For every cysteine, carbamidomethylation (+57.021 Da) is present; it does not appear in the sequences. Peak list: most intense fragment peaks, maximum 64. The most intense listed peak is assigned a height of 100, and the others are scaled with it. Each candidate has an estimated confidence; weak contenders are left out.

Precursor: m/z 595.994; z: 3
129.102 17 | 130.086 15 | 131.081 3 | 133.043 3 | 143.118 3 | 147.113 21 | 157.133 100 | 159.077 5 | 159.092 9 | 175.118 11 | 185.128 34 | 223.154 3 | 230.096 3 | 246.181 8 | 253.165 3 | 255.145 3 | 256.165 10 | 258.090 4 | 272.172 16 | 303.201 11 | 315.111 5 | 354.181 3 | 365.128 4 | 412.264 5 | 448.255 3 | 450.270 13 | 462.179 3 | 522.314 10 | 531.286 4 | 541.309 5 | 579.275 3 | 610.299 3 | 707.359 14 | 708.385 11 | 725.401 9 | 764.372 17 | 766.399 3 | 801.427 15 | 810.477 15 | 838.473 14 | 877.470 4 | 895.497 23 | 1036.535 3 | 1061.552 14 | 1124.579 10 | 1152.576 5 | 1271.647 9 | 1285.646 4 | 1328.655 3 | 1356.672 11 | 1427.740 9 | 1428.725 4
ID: AIAALREPSLGPCFGVK
Estimated probability: 0.99
Close rivals: none
Calculated monoisotopic mass: 1784.9607 Da
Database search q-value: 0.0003
Protein match: Formate--tetrahydrofolate ligase (fhs, A0A1I7NRS2)
Protein positions: 91-107
Measured neutral mass: 1784.960 Da
Stretches of unproven order: A1-I2, A4-E7, P8-S9
Ion assignments: 147.113 [y1 +K], 246.181 [y2 +V], 303.201 [y3 +G], 450.270 [y4 +F], 610.299 [y5 +C], 707.359 [y6 +P], 354.181 [y6++], 764.372 [y7 +G], 877.470 [y8 +L], 1061.552 [y10 +PS], 801.427 [y15++], 185.128 [b2 +AI], 256.165 [b3 +A], 129.102 [y1-H2O], 130.086 [y1-NH3], 1328.655 [y12-H2O], 157.133 [a2], 230.096 [PC-CO internal], 258.090 [PC internal], 315.111 [GPC internal], 365.128 [CFG internal], 412.264 [AALR internal], 462.179 [GPCF internal], 133.043 [imm. C(cam)]

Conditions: The biological source of the sample is Hyphomicrobium sp. MC8b. Sample details: strain: MC8b; material: cells; medium: mineral minimal medium; time: exponential phase; genome: PRJEB40967. enzyme=trypsin. Spectra from Q Exactive HF.